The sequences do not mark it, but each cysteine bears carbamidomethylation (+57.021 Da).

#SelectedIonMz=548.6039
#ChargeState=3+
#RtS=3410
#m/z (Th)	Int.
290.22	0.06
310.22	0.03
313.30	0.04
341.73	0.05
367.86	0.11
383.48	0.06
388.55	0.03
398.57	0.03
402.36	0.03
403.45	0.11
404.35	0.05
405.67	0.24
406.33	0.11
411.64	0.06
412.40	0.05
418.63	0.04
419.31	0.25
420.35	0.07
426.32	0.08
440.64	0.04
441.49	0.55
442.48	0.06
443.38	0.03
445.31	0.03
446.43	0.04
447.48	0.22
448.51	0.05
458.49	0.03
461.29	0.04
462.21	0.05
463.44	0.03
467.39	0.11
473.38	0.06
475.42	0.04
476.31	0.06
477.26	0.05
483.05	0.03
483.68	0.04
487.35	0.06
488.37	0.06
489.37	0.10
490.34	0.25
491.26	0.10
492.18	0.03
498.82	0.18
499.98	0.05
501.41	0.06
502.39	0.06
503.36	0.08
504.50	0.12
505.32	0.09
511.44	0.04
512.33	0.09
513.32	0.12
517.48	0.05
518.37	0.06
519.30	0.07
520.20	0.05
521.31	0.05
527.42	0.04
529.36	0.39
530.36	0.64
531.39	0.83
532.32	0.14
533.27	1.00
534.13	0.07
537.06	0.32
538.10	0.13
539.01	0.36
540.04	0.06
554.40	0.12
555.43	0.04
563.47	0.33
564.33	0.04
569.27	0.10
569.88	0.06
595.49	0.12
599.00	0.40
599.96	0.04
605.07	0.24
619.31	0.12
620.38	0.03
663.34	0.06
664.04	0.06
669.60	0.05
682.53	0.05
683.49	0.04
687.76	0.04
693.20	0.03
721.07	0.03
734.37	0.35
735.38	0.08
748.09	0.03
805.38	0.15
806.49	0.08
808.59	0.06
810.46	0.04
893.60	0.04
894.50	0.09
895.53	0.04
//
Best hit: LTQHLAAASMCTPSR
Match confidence: long shot
Neutral mass: 1642.790 Da
Peak labels: 447.48 is b(9)++ | 893.60 is b(9)

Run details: The analysed material came from Homo sapiens. Sample conditions: material: carotid atherosclerotic plaque tissue; clinical group: carotid atherosclerosis; method: SDS-PAGE in-gel tryptic digest, label-free LC-MS/MS; fraction: gel band 16. The enzyme used for digestion was trypsin. Precursors were fragmented using CID. Expect fragment mass errors of up to 0.5 m/z.